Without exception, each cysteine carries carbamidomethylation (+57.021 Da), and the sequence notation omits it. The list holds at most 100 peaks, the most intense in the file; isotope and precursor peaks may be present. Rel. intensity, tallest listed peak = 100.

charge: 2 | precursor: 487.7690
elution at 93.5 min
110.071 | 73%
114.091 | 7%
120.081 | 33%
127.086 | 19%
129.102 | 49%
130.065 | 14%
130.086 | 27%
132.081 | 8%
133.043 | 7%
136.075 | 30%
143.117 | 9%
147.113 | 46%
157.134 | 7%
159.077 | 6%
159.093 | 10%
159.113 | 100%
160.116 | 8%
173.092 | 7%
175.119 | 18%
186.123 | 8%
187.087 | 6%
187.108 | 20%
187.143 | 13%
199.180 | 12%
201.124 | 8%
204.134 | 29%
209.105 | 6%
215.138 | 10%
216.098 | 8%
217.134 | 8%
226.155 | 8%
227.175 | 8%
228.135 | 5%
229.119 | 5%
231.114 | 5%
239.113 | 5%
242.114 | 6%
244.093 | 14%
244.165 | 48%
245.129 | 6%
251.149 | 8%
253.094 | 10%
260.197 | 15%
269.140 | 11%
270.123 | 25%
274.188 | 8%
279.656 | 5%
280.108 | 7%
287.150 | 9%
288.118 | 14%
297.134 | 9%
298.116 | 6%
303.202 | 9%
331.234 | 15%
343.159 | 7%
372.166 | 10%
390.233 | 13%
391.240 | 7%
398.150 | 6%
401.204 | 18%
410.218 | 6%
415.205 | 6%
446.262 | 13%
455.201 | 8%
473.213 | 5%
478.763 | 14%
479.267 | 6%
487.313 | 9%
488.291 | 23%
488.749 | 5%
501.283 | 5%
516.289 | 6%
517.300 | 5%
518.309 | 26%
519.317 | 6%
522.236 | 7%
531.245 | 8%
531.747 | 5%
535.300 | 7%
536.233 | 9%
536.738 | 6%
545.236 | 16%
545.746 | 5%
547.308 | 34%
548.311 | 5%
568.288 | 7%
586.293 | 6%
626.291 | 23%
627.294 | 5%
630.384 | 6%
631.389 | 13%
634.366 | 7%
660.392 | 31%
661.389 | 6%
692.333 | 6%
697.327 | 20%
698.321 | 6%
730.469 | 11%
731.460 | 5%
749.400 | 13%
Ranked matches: {"QWLTDALK": "99%"}
Precursor mass error: +0.2 ppm
Matched intensity: 29%
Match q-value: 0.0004
Measured neutral mass: 973.523 Da
What each peak is:
- 129.102: y1-H2O
- 130.086: y1-NH3
- 147.113: y1
- 159.093: imm(W)
- 260.197: y2
- 287.150: a2
- 288.118: int(TDA)
- 297.134: b2-H2O
- 298.116: b2-NH3
- 331.234: y3
- 401.204: int(LTDA)
- 410.218: b3-H2O
- 446.262: y4
- 478.763: precursor-H2O^2+
- 479.267: precursor-H2O^2+ isotope
- 547.308: y5
- 548.311: y5 isotope
- 626.291: b5-H2O
- 627.294: b5-H2O isotope
- 660.392: y6
- 661.389: y6 isotope
- 697.327: b6-H2O
- 698.321: b6-NH3

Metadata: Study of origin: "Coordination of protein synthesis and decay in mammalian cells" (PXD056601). Species of origin: Mus musculus. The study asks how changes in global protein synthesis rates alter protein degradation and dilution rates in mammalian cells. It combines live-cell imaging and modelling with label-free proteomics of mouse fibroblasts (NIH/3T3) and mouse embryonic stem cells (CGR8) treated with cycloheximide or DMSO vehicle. The peptides result from digestion with trypsin. Fragmentation: HCD; instrument: Orbitrap Exploris 480.